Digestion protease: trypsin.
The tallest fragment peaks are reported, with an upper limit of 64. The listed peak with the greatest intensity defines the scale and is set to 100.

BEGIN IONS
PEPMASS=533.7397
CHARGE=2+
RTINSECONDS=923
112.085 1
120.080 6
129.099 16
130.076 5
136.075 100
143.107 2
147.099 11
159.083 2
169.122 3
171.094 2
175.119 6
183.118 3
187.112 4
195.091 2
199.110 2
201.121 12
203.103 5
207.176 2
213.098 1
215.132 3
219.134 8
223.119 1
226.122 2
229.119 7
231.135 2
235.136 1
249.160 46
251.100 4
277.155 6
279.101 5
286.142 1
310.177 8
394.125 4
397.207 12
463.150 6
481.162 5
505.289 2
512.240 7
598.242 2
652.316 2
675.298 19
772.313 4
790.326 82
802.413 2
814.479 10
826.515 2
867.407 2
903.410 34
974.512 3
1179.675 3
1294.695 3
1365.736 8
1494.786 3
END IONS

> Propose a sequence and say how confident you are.
YLDYDSYK (firm, 99%)

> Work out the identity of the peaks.
* 136.075 = imm. Y
* 229.119 = internal LD
* 249.160 = a2
* 277.155 = b2
* 310.177 = y2
* 394.125 = internal DYD
* 397.207 = y3
* 512.240 = y4
* 675.298 = y5
* 772.313 = y6-18
* 790.326 = y6
* 903.410 = y7

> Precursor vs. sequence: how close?
The calculated value is m/z 533.7400, and the resulting error is -0.6 ppm.

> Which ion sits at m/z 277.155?
Ion b2 is the peak at m/z 277.155: the first 2 residues (YL), charge 1+.

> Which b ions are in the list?
b2.